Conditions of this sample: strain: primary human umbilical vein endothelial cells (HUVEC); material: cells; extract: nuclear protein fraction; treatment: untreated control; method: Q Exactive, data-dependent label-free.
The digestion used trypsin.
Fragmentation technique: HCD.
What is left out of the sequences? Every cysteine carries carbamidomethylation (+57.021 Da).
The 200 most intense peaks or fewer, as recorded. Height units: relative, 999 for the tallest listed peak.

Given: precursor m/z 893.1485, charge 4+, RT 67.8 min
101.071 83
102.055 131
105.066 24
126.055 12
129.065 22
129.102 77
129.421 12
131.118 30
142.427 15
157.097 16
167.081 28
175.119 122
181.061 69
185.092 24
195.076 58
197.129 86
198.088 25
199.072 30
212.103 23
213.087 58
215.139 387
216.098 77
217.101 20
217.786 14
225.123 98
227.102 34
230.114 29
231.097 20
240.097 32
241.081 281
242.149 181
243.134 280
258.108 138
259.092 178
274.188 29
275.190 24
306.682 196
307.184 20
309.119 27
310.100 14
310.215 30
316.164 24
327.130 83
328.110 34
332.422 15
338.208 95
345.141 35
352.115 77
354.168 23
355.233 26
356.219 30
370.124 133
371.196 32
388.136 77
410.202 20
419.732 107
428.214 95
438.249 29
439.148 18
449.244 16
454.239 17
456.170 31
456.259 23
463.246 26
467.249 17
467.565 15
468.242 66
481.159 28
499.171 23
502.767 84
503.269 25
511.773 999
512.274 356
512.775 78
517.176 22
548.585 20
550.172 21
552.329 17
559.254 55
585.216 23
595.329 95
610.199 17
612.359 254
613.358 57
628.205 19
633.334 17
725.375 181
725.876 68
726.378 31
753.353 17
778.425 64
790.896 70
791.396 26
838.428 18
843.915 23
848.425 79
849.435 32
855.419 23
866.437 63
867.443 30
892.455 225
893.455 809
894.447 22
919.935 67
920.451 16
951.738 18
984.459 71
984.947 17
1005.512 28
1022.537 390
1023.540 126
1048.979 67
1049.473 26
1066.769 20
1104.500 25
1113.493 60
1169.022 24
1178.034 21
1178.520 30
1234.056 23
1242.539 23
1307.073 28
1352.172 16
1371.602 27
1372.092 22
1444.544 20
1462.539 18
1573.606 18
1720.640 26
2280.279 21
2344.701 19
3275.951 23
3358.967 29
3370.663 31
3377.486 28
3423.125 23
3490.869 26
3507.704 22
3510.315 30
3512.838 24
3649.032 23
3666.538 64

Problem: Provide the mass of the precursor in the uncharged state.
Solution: A neutral mass of 3568.565 Da follows from (m/z − 1.00728) × 4.

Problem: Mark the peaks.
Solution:
  175.119 y1
  612.359 y5
  306.682 y5++
  419.732 y7++
  463.246 y8++
  1022.537 y9
  511.773 y9++
  633.334 y11++
  725.375 y13++
  790.896 y14++
  855.419 y15++
  919.935 y16++
  984.459 y17++
  1048.979 y18++
  1113.493 y19++
  1178.034 y20++
  1242.539 y21++
  1307.073 y22++
  1371.602 y23++
  243.134 b2
  356.219 b3
  595.329 y5-NH3
  454.239 y8-H2O++
  1005.512 y9-NH3
  502.767 y9-H2O++
  1104.500 y19-H2O++
  1169.022 y20-H2O++
  225.123 b2-H2O
  338.208 b3-H2O
  467.249 b4-NH3
  3377.486 b29-H2O
  102.055 a1
  215.139 a2
  157.097 internal-PS-CO
  167.081 internal-PS-H2O
  185.092 internal-PS
  198.088 internal-SQ-H2O
  213.087 internal-DP
  216.098 internal-SQ
  227.102 internal-PE
  230.114 internal-QE-CO
  231.097 internal-EE-CO
  240.097 internal-QE-H2O
  241.081 internal-EE-H2O
  242.149 internal-LQ
  258.108 internal-QE
  259.092 internal-EE
  327.130 internal-QES-H2O
  345.141 internal-QES
  355.233 internal-LLQ
  370.124 internal-EEE-H2O
  388.136 internal-EEE
  428.214 internal-PSKD
  438.249 internal-PPSR
  517.176 internal-EEEE
  101.071 imm Q
  217.101 internal-SQ 13C
  307.184 y5++ 13C
  503.269 y9-H2O++ 13C
  512.274 y9++ 13C
  512.775 y9++ 13C2
  613.358 y5 13C
  725.876 y13++ 13C
  726.378 y13++ 13C2
  791.396 y14++ 13C
  1023.540 y9 13C
  1049.473 y18++ 13C
  1372.092 y23++ 13C

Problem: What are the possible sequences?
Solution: ELLQESQEEEEEEEEEMPSKDPSPEPPSRR - 0.99

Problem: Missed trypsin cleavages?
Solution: The missed-cleavage count is 2, with no cut after K20 and R29.

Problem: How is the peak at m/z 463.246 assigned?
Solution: m/z 463.246 = y8++; the last 8 residues (SPEPPSRR), charge 2+.

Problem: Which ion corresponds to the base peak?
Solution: The peak at m/z 511.773 is y9++: the last 9 residues (PSPEPPSRR), charge 2+.

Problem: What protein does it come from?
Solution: Prolyl 3-hydroxylase 3 (P3H3, Q8IVL6), residues 689 to 718.